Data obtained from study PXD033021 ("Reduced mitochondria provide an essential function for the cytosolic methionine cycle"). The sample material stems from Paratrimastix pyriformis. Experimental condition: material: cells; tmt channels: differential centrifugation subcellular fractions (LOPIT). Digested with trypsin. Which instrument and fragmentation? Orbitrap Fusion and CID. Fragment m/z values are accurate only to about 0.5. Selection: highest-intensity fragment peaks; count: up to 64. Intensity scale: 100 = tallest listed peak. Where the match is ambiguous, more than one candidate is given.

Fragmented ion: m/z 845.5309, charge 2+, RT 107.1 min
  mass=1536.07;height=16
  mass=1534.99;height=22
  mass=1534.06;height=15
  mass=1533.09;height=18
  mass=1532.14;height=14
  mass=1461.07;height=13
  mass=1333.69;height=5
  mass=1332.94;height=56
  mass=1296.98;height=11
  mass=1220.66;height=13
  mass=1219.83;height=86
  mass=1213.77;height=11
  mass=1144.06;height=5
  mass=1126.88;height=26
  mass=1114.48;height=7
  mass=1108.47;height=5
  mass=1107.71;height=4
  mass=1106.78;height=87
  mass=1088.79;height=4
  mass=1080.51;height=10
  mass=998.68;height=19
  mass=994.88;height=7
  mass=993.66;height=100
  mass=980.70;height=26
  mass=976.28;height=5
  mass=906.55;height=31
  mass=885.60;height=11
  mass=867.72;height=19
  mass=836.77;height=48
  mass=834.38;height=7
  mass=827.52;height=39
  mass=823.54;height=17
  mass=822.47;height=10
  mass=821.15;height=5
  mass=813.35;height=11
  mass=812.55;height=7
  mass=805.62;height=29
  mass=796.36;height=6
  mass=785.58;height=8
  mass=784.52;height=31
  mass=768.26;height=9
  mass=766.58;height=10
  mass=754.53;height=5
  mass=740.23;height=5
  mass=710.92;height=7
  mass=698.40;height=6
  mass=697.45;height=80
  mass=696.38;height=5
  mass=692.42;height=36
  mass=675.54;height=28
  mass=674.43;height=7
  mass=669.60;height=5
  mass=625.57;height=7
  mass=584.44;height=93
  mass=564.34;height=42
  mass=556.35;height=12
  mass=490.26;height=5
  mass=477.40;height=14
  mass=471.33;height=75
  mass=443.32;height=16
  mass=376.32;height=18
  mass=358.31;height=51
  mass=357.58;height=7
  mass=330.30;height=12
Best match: [TMT6plex]-QIIISTLQSTK[TMT6plex] (prob. 0.99)
Mods: a TMT 6/10/11-plex tag on the N-terminus and a TMT 6/10/11-plex tag on K11; Calculated monoisotopic mass: 1689.0442 Da; Precursor mass error: +1.8 ppm; Share of listed intensity explained: 75%; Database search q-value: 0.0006; From protein: Vacuolar protein sorting-associated protein 35 (PAPYR_12477, A0ABQ8U1U7); Location: 660-670; Neutral mass: 1689.047 Da
Interpreted peaks: 330.30 [a1], 358.31 [b1], 376.32 [y1], 443.32 [a2], 471.33 [b2], 477.40 [y2], 556.35 [a3], 564.34 [y3], 584.44 [b3], 669.60 [a4], 674.43 [y4-H2O], 692.42 [y4], 697.45 [b4], 698.40 [b4 M+1], 766.58 [b5-H2O], 784.52 [b5], 785.58 [b5 M+1], 805.62 [y5], 836.77 [precursor-H2O(2+)], 885.60 [b6], 906.55 [y6], 980.70 [b7-H2O], 993.66 [y7], 998.68 [b7], 1088.79 [y8-H2O], 1106.78 [y8], 1107.71 [y8 M+1], 1126.88 [b8], 1213.77 [b9], 1219.83 [y9], 1220.66 [y9 M+1], 1332.94 [y10]